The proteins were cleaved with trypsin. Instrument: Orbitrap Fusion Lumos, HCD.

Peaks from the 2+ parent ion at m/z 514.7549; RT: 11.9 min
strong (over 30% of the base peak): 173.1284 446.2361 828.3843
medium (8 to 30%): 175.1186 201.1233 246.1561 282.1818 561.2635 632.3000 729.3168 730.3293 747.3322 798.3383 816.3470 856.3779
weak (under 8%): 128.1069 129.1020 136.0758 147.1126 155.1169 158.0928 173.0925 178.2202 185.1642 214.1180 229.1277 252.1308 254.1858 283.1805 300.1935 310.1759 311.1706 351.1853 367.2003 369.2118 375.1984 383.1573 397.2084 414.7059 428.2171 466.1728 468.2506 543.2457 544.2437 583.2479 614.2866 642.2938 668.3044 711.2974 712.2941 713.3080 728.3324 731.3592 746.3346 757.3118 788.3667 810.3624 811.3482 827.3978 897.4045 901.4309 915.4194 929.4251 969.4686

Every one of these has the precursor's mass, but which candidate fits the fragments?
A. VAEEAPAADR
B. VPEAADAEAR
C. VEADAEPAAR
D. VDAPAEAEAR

VPEAADAEAR, option B. The b and y ion matches total 2 for A, 9 for B, 3 for C and 5 for D.

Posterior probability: 99%
Fragment ions:
158.09: y1-NH3
175.12: y1
229.13: y2-NH3
246.16: y2
369.21: a4
375.20: y3
397.21: b4
446.24: y4
468.25: b5
561.26: y5
614.29: y6-H2O
632.30: y6
929.43: y9